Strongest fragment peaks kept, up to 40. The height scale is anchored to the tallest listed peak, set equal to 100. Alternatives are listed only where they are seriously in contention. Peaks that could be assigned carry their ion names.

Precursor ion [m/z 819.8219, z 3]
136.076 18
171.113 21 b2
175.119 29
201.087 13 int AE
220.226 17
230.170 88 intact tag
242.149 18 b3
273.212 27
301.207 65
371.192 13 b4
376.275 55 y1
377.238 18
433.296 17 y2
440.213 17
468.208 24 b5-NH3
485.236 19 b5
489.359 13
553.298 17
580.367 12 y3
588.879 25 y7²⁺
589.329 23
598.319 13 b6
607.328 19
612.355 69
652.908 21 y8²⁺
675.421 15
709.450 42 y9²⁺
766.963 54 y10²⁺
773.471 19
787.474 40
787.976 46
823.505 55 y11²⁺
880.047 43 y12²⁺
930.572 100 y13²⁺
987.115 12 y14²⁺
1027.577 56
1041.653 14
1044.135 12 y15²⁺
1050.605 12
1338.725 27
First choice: LGAENITLIDIQK[TMT6plex]PAAFGK[TMT6plex]
ID confidence: secure, 99%
Runners-up: none found
Cleavages seen: 14 of 18; Neutral mass: 2456.444 Da

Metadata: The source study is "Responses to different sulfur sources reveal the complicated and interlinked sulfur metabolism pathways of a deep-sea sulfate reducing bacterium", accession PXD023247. Species of origin: Oceanidesulfovibrio marinus. The sample: run type: fraction series; strain: CS1; material: cells. Proteins were cut into peptides with trypsin. The measurements used Q Exactive Plus as the mass spectrometer and HCD for fragmentation.